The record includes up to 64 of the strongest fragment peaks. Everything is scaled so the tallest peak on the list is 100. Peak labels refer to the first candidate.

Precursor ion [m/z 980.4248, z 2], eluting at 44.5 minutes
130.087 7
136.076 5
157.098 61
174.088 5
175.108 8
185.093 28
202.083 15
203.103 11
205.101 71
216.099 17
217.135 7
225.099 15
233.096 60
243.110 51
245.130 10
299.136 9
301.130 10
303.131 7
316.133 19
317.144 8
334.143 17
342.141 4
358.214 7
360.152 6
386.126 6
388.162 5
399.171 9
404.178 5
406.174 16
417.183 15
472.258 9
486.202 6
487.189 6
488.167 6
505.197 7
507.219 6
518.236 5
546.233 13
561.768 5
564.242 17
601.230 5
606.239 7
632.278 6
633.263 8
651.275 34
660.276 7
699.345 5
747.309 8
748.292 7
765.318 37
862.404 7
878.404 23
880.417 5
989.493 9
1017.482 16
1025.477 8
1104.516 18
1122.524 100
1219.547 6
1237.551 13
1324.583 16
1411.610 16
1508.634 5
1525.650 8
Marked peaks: y2 = 243.110 | y3 = 406.174 | y4 = 507.219 | y5 = 564.242 | y6 = 651.275 | y7 = 765.318 | y8 = 878.404 | y9 = 1025.477 | y10 = 1122.524 | y10(2+) = 561.768 | y11 = 1237.551 | y12 = 1324.583 | y13 = 1411.610 | y14 = 1525.650 | b2 = 233.096 | b3 = 334.143 | y2-18 = 225.099 | y3-18 = 388.162 | y5-18 = 546.233 | y6-18 = 633.263 | y7-18 = 747.309 | y7-17 = 748.292 | y10-18 = 1104.516 | y11-18 = 1219.547 | y14-17 = 1508.634 | b3-18 = 316.133 | b4-18 = 417.183 | a2 = 205.101 | int. NS-28 = 174.088 | int. TT-28 = 175.108 | int. TT-18 = 185.093 | int. NS = 202.083 | int. TT = 203.103 | int. TN = 216.099 | int. PF-28 = 217.135 | int. PF = 245.130 | int. TTN-18 = 299.136 | int. YH = 301.130 | int. TNS = 303.131 | int. TTN = 317.144 | int. PFL = 358.214 | int. NSGT = 360.152 | int. TTNS = 404.178 | int. PFLN = 472.258 | imm. Y = 136.076
Call: TMTTNSSDPFLNSGTYHS (99%)
Chemical formula: C82H122N22O32S | Calculated monoisotopic mass: 1958.8316 Da | Matched intensity: 81% | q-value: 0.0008 | Protein match: Transcriptional coactivator YAP1 (YAP1, P46937) | Protein's organism: Homo sapiens | Cleavage: one end was not made by the enzyme

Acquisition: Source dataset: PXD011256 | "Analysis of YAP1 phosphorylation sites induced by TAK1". The sample is from Homo sapiens. Sample conditions: strain: HEK293T; material: cells; genotype: Flag-YAP with HA-TAK1 overexpression; extract: anti-Flag immunoprecipitate (YAP). The protease here was trypsin. Which instrument and fragmentation? LTQ Orbitrap Elite and HCD.